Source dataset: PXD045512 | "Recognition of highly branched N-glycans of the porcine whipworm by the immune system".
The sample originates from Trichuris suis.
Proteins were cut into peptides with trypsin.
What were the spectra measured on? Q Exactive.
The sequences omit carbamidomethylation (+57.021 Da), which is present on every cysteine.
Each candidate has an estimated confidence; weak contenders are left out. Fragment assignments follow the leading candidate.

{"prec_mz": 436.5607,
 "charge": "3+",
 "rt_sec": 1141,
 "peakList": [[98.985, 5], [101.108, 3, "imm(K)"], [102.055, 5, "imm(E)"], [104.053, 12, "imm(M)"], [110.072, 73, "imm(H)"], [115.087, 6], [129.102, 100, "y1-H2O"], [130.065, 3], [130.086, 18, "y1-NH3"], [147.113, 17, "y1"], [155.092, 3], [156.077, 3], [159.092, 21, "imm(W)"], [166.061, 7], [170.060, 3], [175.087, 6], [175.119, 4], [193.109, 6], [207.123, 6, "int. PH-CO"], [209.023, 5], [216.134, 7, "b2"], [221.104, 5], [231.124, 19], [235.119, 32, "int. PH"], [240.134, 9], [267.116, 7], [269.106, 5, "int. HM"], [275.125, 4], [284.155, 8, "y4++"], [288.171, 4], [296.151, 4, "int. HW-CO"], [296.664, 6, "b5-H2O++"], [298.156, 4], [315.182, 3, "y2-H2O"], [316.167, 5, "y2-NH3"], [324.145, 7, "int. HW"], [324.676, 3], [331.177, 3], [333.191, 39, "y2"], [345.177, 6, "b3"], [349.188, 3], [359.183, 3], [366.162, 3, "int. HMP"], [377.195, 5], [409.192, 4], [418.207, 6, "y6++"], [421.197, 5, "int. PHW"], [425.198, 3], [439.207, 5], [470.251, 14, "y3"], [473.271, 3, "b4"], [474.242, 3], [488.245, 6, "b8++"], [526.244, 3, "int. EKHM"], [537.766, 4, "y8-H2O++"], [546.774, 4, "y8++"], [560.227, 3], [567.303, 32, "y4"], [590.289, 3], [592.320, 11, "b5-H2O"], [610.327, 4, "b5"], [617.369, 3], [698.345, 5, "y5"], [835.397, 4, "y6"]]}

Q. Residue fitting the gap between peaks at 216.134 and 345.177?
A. The two peaks differ by 129.043; this matches glutamate (E), residue mass 129.043.

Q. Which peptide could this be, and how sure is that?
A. SKEKHMPHWK [99%]